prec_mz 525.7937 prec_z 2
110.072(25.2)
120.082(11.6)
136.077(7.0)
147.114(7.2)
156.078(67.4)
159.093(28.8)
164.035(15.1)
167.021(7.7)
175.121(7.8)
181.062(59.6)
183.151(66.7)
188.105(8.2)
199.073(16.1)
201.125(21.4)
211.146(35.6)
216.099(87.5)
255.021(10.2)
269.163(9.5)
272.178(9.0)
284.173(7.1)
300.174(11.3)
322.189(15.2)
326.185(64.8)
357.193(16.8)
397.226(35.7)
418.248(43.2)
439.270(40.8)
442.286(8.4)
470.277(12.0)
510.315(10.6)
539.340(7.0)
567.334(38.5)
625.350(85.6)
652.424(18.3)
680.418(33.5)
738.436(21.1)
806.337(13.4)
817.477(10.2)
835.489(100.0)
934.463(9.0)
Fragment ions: 835.49 (y7) | 216.10 (b2) | 625.35 (y5) | 156.08 (y1) | 183.15 (int(PI-CO)) | 326.19 (y3) | 418.25 (y7^2) | 439.27 (y4) | 567.33 (int(PIWIG)) | 397.23 (int(PIW)) | 211.15 (int(PI)) | 680.42 (int(PIWIGL)) | 159.09 (imm W) | 110.07 (imm H) | 738.44 (y6) | 357.19 (int(WIG)) | 199.07 (b2-NH3) | 470.28 (int(IWIG)) | 300.17 (int(IW)) | 269.16 (y2) | 272.18 (int(IW-CO)) | 188.11 (a2)
Matches:
- SQPIWIGLH (99%)
PTMs: none | Share of listed intensity explained: 78% | Cleavages seen: 7 of 8 | Source protein: Regenerating islet-derived protein 4 (REG4, Q9BYZ8)

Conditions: This sample is of Homo sapiens origin. Tandem mass spectra were obtained by HCD.